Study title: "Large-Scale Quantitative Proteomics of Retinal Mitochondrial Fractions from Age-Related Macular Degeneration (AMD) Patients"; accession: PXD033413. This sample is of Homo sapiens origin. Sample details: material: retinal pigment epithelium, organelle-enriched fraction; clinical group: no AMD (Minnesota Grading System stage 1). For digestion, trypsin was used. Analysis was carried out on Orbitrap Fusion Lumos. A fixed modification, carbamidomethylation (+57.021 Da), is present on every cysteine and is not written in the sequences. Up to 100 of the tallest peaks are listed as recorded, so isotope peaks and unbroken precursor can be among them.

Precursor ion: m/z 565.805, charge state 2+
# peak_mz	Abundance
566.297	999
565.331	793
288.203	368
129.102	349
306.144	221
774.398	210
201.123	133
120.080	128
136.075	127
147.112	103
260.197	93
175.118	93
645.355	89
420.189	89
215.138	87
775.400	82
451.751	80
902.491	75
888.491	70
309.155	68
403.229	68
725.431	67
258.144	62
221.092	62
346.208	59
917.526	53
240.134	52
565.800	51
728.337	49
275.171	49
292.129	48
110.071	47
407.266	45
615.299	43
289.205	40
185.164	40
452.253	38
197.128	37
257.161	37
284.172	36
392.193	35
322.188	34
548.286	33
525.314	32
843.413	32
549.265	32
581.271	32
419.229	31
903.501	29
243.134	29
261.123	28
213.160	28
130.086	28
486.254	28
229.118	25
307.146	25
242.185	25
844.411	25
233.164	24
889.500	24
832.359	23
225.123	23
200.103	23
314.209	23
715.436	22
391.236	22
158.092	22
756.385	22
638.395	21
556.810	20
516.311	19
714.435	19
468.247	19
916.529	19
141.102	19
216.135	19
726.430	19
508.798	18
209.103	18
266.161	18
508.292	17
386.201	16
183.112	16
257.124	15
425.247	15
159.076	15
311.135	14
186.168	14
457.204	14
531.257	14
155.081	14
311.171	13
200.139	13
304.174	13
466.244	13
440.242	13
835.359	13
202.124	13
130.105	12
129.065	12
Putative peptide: DLKEEIDIR
Certainty: firm, 99%
Modified residues: none; Calculated monoisotopic mass: 1129.5979 Da; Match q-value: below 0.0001; Protein's organism: Homo sapiens; Precursor neutral mass: 1129.595 Da
Peak assignments:
175.12  y1 +R
288.20  y2 +I
403.23  y3 +D
516.31  y4 +I
645.36  y5 +E
774.40  y6 +E
902.49  y7 +K
451.75  y7++
508.29  y8++ +L
229.12  b2 +DL
486.25  b4 +KE
615.30  b5 +E
843.41  b7 +ID
158.09  y1-NH3
386.20  y3-NH3
756.39  y6-H2O
468.25  b4-H2O
201.12  a2
565.80  precursor++
202.12  a2 13C
289.21  y2 13C
452.25  y7++ 13C
508.80  y8++ 13C
775.40  y6 13C
844.41  b7 13C
903.50  y7 13C